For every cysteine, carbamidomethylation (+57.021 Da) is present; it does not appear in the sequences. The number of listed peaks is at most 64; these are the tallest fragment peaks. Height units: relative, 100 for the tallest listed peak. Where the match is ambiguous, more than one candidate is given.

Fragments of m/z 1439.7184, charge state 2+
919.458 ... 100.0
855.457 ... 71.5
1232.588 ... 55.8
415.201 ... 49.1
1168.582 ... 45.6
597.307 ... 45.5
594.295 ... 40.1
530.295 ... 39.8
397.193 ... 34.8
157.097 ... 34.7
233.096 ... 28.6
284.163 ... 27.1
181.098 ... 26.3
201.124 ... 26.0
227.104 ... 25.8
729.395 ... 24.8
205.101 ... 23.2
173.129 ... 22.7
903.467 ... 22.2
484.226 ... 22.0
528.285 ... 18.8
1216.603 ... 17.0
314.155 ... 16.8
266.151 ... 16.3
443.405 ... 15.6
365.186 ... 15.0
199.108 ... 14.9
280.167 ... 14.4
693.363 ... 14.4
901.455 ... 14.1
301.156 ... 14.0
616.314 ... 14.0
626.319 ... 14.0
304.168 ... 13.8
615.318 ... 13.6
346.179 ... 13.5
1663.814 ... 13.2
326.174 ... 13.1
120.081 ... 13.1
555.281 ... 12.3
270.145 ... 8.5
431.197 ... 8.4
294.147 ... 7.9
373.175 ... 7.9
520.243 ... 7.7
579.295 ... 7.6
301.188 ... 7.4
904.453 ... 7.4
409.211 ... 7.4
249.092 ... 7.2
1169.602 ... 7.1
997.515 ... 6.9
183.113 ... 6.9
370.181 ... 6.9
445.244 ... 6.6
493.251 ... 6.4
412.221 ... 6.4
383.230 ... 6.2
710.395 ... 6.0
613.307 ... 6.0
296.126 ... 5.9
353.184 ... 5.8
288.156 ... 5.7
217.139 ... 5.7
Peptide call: TMISLSIGDPTVFGNLPTDPEVTQAM[Oxidation]K - 90%
Mods: oxidation on M26 | Calculated mass: 2877.4140 Da | Bonds covered: 10 of 26 | Residues the ladder does not order: T1-M2, S4-V12, F13-L16, P17-D19, P20-E21, M26-K27
Fragment assignments:
- 919.458: y8
- 855.457: y8-CH4SO
- 1232.588: y11
- 415.201: b4-H2O
- 1168.582: y11-CH4SO
- 594.295: y5
- 530.295: y5-CH4SO
- 233.096: b2
- 205.101: a2
- 528.285: b5-H2O
- 365.186: y3
- 693.363: y6
- 901.455: y8-H2O
- 616.314: int. PTVFGN
- 626.319: int. PEVTQA
- 304.168: int. VFG
- 615.318: b6-H2O
- 346.179: b3
- 1663.814: y15
- 326.174: int. PEV
- 120.081: imm(F)
- 555.281: int. PEVTQ
- 270.145: int. SLS-H2O
- 294.147: y2
- 373.175: int. SIGD
- 301.188: y3-CH4SO
- 997.515: b10-H2O
- 445.244: int. PTVF
- 493.251: y4
- 288.156: int. SLS

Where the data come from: The sample was taken from Homo sapiens. Enzyme: trypsin. Fragmentation by HCD.